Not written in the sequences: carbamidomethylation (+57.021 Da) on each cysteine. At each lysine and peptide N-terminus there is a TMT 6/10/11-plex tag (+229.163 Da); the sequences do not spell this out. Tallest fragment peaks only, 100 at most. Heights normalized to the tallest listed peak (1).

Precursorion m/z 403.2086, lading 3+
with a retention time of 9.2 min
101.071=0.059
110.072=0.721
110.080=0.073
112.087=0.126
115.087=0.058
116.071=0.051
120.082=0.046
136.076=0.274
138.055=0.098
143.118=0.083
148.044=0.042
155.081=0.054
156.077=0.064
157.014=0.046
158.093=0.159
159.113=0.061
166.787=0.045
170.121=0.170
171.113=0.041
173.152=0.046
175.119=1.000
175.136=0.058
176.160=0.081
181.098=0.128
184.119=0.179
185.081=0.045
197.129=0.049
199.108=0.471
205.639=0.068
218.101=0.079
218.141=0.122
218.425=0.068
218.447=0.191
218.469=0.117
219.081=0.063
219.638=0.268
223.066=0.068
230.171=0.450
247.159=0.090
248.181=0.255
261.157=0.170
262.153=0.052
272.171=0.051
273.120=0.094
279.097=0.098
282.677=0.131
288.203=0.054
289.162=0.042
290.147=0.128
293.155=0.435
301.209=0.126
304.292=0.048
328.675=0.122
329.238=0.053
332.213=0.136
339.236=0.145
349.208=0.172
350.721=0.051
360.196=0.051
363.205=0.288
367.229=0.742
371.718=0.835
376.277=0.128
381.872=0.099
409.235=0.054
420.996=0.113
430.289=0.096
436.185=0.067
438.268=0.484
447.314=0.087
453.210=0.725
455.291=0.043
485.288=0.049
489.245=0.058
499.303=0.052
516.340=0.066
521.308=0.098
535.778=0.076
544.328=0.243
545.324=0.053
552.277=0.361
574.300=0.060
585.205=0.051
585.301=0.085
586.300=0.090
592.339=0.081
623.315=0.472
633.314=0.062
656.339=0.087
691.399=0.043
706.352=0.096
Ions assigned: 175.119 -> y_1; 290.147 -> y_2; 453.210 -> y_3; 552.277 -> y_4; 623.315 -> y_5; 367.229 -> b_1; 184.119 -> b_1(2+); 438.268 -> b_2; 219.638 -> b_2(2+); 585.301 -> b_3; 293.155 -> b_3(2+); 656.339 -> b_4; 328.675 -> b_4(2+); 158.093 -> y_1-17; 273.120 -> y_2-17; 436.185 -> y_3-17; 218.101 -> y_3-18(2+); 706.352 -> y_6-64; 521.308 -> b_3-64; 592.339 -> b_4-64; 339.236 -> a_1; 381.872 -> parent-64(3+); 143.118 -> int. AV-28; 171.113 -> int. AV; 219.081 -> int. AM(ox); 279.097 -> int. YD; 110.072 -> immonium H; 112.087 -> immonium R-17; 136.076 -> immonium Y; 230.171 -> intact tag
Proposed peptide: HAM(ox)AVYDR
Confidence in the match: 99%
Other candidates: nothing close
Modifications: oxidation on M3
Theoretical neutral mass: 1206.6018 Da
Intensity explained: 55%
Organism: Rattus norvegicus
Measured neutral mass: 1206.604 Da
Order not fixed by the main ion series: none

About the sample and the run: Sample organism: Rattus norvegicus. Sample conditions: material: adenohypophysis; multiplexed conditions: negative control and GnRH (gonadorelin) treated. Proteolysis: trypsin. How were the spectra acquired? On Q Exactive HF, using HCD.